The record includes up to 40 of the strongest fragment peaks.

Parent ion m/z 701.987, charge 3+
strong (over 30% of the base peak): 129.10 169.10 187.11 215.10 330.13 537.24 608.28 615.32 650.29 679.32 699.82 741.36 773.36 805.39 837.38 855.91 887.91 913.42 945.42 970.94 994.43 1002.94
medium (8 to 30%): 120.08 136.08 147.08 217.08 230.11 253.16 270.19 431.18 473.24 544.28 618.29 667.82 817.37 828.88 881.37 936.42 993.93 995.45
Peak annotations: 537.24 y4; 608.28 y5 +A; 679.32 y6 +A; 881.37 y8 +SD; 650.29 y11(2+) +RFD; 699.82 y12(2+) +V; 773.36 y13(2+) +F; 837.38 y14(2+) +Q; 887.91 y15(2+) +T; 945.42 y16(2+) +D; 1002.94 y17(2+) +D; 215.10 b2 +VD; 330.13 b3 +D; 431.18 b4 +T; 473.24 y4-CH4SO; 544.28 y5-CH4SO; 615.32 y6-CH4SO; 817.37 y8-CH4SO; 618.29 y11-CH4SO(2+); 667.82 y12-CH4SO(2+); 741.36 y13-CH4SO(2+); 805.39 y14-CH4SO(2+); 828.88 y14-NH3(2+); 855.91 y15-CH4SO(2+); 913.42 y16-CH4SO(2+); 936.42 y16-H2O(2+); 970.94 y17-CH4SO(2+); 993.93 y17-H2O(2+); 994.43 y17-NH3(2+); 187.11 a2; 217.08 internal DT; 230.11 internal TQ; 120.08 F immonium
Putative peptide: VDDTQFVRFDSDAASQRM(ox) [99%]
Modified residues: oxidation on M18; Chemical formula: C87H134N26O33S; Intensity explained: 89%; Bonds covered: 11 of 17; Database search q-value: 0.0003; Source protein: HLA class I histocompatibility antigen, A alpha chain (HLA-A, P04439); Protein positions: 52-69; Observed mass: 2102.939 Da

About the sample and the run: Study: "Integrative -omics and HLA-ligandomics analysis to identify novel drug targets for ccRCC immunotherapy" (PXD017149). organism=Homo sapiens. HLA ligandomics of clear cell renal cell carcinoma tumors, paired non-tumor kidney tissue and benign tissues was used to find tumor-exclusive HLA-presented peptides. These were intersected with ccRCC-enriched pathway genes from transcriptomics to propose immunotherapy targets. Conditions of this sample: material: tumor tissue; clinical group: clear cell renal cell carcinoma; extract: HLA class II peptides (Tü39 and L243 immunoprecipitation). Note that the peptides were measured with no protease digestion. Data were collected with HCD fragmentation on LTQ Orbitrap.